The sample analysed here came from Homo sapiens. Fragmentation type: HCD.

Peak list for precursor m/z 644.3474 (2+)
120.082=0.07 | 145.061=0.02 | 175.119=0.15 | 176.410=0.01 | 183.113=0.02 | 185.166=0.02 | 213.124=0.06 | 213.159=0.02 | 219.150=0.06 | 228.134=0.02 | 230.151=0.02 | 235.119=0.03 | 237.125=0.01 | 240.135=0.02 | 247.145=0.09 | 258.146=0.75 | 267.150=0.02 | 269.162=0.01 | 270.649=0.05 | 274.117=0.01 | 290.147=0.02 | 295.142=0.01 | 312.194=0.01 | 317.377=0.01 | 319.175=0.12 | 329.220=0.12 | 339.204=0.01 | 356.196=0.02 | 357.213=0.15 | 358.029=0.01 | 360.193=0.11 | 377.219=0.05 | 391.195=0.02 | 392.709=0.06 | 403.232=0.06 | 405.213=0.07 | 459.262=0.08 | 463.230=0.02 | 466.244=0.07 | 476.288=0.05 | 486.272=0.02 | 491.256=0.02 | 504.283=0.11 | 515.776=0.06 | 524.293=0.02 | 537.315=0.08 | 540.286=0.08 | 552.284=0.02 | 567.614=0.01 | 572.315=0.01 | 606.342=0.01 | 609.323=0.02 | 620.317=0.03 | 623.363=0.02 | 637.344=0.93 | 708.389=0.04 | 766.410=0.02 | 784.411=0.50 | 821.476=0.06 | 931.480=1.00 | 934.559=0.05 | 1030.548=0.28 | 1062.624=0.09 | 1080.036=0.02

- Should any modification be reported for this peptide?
  None to report.

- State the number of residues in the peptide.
  The peptide is 11 residues long.

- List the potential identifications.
  SGLVFFPHLDR, probability 0.99

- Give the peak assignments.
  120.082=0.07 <imm F> | 145.061=0.02 <b2> | 175.119=0.15 <y1> | 176.410=0.01 <none> | 183.113=0.02 <none> | 185.166=0.02 <internal-LV-CO> | 213.124=0.06 <none> | 213.159=0.02 <internal-LV> | 219.150=0.06 <internal-VF-CO> | 228.134=0.02 <none> | 230.151=0.02 <a3> | 235.119=0.03 <internal-PH> | 237.125=0.01 <none> | 240.135=0.02 <b3-H2O> | 247.145=0.09 <internal-VF> | 258.146=0.75 <b3> | 267.150=0.02 <none> | 269.162=0.01 <none> | 270.649=0.05 <none> | 274.117=0.01 <none> | 290.147=0.02 <y2> | 295.142=0.01 <none> | 312.194=0.01 <none> | 317.377=0.01 <none> | 319.175=0.12 <y5++> | 329.220=0.12 <a4> | 339.204=0.01 <b4-H2O> | 356.196=0.02 <none> | 357.213=0.15 <b4> | 358.029=0.01 <none> | 360.193=0.11 <none> | 377.219=0.05 <none> | 391.195=0.02 <none> | 392.709=0.06 <y6++> | 403.232=0.06 <y3> | 405.213=0.07 <none> | 459.262=0.08 <none> | 463.230=0.02 <internal-PHLD> | 466.244=0.07 <y7++> | 476.288=0.05 <a5> | 486.272=0.02 <b5-H2O> | 491.256=0.02 <none> | 504.283=0.11 <b5> | 515.776=0.06 <y8++> | 524.293=0.02 <none> | 537.315=0.08 <none> | 540.286=0.08 <y4> | 552.284=0.02 <none> | 567.614=0.01 <none> | 572.315=0.01 <y9++> | 606.342=0.01 <none> | 609.323=0.02 <none> | 620.317=0.03 <y5-NH3> | 623.363=0.02 <none> | 637.344=0.93 <y5> | 708.389=0.04 <none> | 766.410=0.02 <none> | 784.411=0.50 <y6> | 821.476=0.06 <none> | 931.480=1.00 <y7> | 934.559=0.05 <none> | 1030.548=0.28 <y8> | 1062.624=0.09 <none> | 1080.036=0.02 <none>

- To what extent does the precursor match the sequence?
  Theoretical m/z = 644.3459, thus error = +2.4 ppm.

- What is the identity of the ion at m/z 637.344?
  At m/z 637.344: y5, corresponding to the last 5 residues (PHLDR), charge 1+.

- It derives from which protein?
  Nuclease EXOG, mitochondrial (EXOG, Q9Y2C4), residues 276 to 286.

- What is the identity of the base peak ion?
  The signal at m/z 931.480 is annotated y7: the last 7 residues (FFPHLDR), charge 1+.